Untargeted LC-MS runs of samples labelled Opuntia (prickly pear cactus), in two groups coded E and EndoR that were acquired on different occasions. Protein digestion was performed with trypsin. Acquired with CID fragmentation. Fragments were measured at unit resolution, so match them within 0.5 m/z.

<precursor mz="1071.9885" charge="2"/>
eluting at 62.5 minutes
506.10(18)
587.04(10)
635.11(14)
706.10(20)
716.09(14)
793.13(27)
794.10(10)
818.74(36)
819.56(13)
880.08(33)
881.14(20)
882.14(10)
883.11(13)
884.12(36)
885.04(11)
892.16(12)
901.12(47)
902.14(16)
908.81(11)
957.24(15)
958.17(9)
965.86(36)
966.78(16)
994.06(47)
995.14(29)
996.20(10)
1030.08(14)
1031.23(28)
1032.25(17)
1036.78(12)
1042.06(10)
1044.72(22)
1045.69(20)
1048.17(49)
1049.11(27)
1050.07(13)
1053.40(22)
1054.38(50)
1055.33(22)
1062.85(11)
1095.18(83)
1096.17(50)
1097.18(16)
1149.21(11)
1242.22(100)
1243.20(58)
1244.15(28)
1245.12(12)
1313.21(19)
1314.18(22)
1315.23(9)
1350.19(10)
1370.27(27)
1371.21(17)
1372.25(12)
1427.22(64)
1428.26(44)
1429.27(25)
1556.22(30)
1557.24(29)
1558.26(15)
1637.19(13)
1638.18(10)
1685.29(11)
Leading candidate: VLNMEEGGAFTNSSAEDMLK
Conf.: almost certain, 99%
Elemental formula: C89H143N23O34S2
Calculated mass: 2141.9609 Da
Mass error: +0.7 ppm
Backbone bonds with an ion: 15 of 19
Observed mass: 2141.962 Da
Annotated peaks: y11 = 1242.22, y10 = 1095.18, y14 = 1427.22, y11 M+1 = 1243.20, y10 M+1 = 1096.17, b10 = 1048.17, b9 = 901.12, y9 = 994.06, y14 M+1 = 1428.26, b9-NH3 = 884.12, y18^2+ = 965.86, y8 = 880.08, y15 = 1556.22, y15 M+1 = 1557.24, y9 M+1 = 995.14, b10-NH3 = 1031.23, y13 = 1370.27, b10 M+1 = 1049.11, y7 = 793.13, y6 = 706.10, y8 M+1 = 881.14, y12 = 1313.21, y4 = 506.10, y13 M+1 = 1371.21, b10-NH3 M+1 = 1032.25, b9 M+1 = 902.14, y5 = 635.11, b10-H2O = 1030.08, b6 = 716.09, b9-H2O = 883.11, b11 = 1149.21, b9-NH3 M+1 = 885.04, precursor-H2O^2+ = 1062.85, y17^2+ = 908.81, y16 = 1685.29, b13 = 1350.19, y7 M+1 = 794.10, b5 = 587.04